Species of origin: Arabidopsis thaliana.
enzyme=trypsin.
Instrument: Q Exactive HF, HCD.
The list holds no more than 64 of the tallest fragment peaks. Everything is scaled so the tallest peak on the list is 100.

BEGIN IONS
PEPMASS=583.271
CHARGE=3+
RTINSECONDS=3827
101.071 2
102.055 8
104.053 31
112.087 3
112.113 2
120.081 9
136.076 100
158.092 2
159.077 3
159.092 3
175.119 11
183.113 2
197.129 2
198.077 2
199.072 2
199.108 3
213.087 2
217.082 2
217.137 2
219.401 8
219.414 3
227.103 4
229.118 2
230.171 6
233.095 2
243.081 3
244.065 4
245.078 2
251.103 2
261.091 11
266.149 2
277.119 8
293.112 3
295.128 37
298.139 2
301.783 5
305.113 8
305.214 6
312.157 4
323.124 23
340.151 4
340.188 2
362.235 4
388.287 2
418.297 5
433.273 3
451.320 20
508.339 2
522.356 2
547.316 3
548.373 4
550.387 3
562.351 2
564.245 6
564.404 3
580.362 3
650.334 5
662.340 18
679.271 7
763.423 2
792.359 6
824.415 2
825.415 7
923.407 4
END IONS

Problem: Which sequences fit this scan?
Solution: (+304.21)-GANDYMLDEMER, near certain, 99%

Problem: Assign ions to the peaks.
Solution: y1 at 175.12 | y4 at 564.25 | y5 at 679.27 | y6 at 792.36 | b1 at 362.24 | b2 at 433.27 | b3 at 547.32 | b4 at 662.34 | b5 at 825.42 | y1-NH3 at 158.09 | int DE-CO at 217.08 | int LD at 229.12 | int EM-CO at 233.10 | int EM-H2O at 243.08 | int DE at 245.08 | int EM at 261.09 | imm(E) at 102.06 | imm(M) at 104.05 | imm(R-NH3) at 112.09 | imm(Y) at 136.08 | tag ion at 305.21

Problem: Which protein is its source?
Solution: T-complex protein 1 subunit alpha (CCT1, P28769), residues 382 to 393 (other genes whose proteins hold it: 1).

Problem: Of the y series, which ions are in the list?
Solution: y1, y4, y5 and y6.